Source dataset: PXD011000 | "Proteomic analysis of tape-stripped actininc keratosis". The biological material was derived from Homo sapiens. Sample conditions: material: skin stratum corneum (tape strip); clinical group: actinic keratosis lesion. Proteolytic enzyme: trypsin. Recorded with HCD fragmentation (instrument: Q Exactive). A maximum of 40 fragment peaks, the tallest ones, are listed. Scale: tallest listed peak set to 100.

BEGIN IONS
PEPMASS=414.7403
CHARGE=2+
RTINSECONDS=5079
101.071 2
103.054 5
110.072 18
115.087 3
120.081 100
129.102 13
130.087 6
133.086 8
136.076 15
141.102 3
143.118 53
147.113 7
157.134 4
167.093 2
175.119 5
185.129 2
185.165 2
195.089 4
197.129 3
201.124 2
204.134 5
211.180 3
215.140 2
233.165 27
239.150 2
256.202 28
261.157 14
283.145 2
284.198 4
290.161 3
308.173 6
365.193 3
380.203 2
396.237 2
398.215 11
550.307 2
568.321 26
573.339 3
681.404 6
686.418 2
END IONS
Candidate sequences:
1) FLGIHGGK (confidence 0.99)
Precursor mass error: +0.8 ppm | Bond coverage: 6 of 7 | Protein's organism: Homo sapiens | Observed mass: 827.466 Da | Cleavage: one end was not made by the enzyme | Residues whose order the peaks leave open: G3-I4
Ion assignments: 110.072 = imm. H, 120.081 = imm. F, 129.102 = y1-H2O, 130.087 = y1-NH3, 147.113 = y1, 167.093 = HG-CO internal, 195.089 = HG internal, 204.134 = y2, 233.165 = a2, 261.157 = b2, 284.198 = LGI internal, 308.173 = GIH internal, 365.193 = GIHG internal, 380.203 = y4-H2O, 398.215 = y4, 550.307 = b5-H2O, 568.321 = b5, 681.404 = y7